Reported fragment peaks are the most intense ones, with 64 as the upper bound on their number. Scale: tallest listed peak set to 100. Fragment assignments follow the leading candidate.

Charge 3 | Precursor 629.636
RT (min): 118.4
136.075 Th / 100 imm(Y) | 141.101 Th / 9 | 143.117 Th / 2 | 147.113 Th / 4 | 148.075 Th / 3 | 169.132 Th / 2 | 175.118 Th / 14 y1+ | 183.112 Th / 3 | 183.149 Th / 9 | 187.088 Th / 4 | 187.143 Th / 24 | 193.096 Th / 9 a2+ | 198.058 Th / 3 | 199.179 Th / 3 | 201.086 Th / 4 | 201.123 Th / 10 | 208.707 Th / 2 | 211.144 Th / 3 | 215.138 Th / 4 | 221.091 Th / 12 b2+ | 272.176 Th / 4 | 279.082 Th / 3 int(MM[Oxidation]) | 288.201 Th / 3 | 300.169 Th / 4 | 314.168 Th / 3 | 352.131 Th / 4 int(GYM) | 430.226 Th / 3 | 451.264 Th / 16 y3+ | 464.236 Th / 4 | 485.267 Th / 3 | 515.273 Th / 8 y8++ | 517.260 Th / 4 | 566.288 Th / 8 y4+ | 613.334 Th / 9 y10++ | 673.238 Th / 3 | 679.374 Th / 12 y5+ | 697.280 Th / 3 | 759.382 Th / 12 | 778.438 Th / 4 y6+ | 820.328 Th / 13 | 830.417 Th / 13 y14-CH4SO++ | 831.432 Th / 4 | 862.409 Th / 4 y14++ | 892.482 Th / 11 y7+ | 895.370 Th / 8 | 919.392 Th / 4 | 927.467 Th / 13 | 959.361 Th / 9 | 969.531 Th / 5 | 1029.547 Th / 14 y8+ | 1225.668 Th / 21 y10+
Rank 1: YGYMM[Oxidation]PVHNVIDIYR (low, 50%); or YGYM[Oxidation]MPVHNVIDIYR (low, 45%)
Localization is not certain.
Precursor neutral mass: 1885.886 Da

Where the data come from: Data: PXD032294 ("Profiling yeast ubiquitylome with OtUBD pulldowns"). Species sampled: Saccharomyces cerevisiae. Experimental condition: material: whole cell lysate, affinity pulldown eluate; medium: YPD; time: mid-exponential phase. enzyme=trypsin. The data come from Q Exactive.